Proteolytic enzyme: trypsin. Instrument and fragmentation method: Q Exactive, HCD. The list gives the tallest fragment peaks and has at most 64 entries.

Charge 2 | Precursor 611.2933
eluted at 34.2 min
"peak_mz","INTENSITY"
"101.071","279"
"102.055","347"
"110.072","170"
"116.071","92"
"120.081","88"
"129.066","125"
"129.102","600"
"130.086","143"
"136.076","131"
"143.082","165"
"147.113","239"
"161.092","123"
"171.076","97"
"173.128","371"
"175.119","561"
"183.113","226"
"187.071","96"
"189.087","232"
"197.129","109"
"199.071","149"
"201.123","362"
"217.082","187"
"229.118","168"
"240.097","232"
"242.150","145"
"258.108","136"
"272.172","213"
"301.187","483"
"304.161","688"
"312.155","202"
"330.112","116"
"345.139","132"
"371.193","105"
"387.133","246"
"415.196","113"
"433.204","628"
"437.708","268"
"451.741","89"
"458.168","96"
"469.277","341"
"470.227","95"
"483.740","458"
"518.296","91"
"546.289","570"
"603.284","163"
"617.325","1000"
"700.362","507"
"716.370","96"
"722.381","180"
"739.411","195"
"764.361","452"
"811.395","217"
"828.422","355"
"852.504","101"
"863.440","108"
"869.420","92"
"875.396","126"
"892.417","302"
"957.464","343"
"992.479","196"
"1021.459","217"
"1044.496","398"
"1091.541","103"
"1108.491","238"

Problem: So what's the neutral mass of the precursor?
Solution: 1220.572 Da. Working: subtract the proton mass 1.00728 from the m/z, then multiply by 2.

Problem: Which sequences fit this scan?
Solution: LSEQM(ox)ALEER
Reliability: 99%
Lower-ranked matches: -

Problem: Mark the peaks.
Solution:
  617.325 y5+
  304.161 y2+
  433.204 y3+
  546.289 y4+
  175.119 y1+
  700.362 y6-CH4SO+
  764.361 y6+
  1044.496 y9-CH4SO+
  173.128 a2+
  201.123 b2+
  828.422 y7-CH4SO+
  102.055 immonium E
  957.464 y8-CH4SO+
  892.417 y7+
  101.071 immonium Q
  437.708 y7-H2O++
  1108.491 y9+
  183.113 b2-H2O+
  1021.459 y8+
  312.155 b3-H2O+
  345.139 internal SEQ
  875.396 y7-NH3+
  415.196 y3-H2O+

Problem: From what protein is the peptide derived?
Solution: Smr domain-containing protein (Dmel\CG7139, Q9XZ11), residues 756 to 765; number of other genes with the same peptide: 1.